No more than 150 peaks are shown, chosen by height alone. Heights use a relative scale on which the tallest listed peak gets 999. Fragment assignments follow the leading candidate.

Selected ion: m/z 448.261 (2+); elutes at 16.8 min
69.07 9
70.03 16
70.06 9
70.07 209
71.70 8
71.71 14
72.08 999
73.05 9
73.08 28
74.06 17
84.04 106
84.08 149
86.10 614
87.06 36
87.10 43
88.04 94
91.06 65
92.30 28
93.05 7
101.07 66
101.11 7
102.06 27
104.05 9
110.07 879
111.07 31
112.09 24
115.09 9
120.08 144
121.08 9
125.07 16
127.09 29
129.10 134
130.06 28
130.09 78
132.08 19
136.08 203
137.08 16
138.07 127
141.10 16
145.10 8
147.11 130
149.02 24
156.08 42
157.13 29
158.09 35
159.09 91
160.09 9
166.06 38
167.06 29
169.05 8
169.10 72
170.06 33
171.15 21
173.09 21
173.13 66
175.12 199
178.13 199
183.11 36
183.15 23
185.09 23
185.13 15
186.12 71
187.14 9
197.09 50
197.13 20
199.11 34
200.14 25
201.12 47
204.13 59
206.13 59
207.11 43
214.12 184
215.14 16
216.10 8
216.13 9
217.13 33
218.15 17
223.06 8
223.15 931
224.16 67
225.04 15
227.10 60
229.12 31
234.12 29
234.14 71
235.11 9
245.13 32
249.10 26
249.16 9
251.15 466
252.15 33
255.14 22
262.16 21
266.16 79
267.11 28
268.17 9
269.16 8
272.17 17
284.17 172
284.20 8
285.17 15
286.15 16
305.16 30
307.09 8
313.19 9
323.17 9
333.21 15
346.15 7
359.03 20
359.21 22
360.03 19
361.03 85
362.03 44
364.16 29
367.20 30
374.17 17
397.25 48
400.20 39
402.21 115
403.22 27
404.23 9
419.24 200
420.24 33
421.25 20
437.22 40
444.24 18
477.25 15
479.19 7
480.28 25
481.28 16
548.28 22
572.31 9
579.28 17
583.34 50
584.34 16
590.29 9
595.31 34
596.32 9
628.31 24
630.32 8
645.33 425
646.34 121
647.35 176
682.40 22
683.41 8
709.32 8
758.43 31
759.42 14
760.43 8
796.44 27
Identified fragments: 147.11 (y1); 284.17 (y2); 397.25 (y3); 583.34 (y4); 682.40 (y5); 796.44 (y6); 214.12 (b2); 313.19 (b3); 129.10 (y1-H2O); 130.09 (y1-NH3); 266.16 (y2-H2O); 197.09 (b2-NH3); 186.12 (a2); 400.20 (int(NVW)); 72.08 (immonium V); 84.08 (immonium K-NH3); 86.10 (immonium L/I); 87.06 (immonium N); 101.11 (immonium K); 110.07 (immonium H); 159.09 (immonium W); 73.08 (immonium V isotope); 87.10 (immonium L/I isotope); 111.07 (immonium H isotope); 160.09 (immonium W isotope); 285.17 (y2 isotope); 584.34 (y4 isotope); 683.41 (y5 isotope)
Candidate: VNVWLHK (confidence 99%)
Modified residues: none; Calculated mass: 894.5076 Da; Explained intensity: 39%; Backbone bonds with an ion: 6 of 6; Observed mass: 894.507 Da; Order not fixed by the main ion series: none
Probable co-eluting peptide: HLPEPFR/2 at m/z 448.24, with 175.12 (y1); 251.15 (b2); 419.24 (y3); 477.25 (b4); 548.28 (y4); 645.33 (y5)

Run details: The protease used was trypsin. Fragmented by HCD.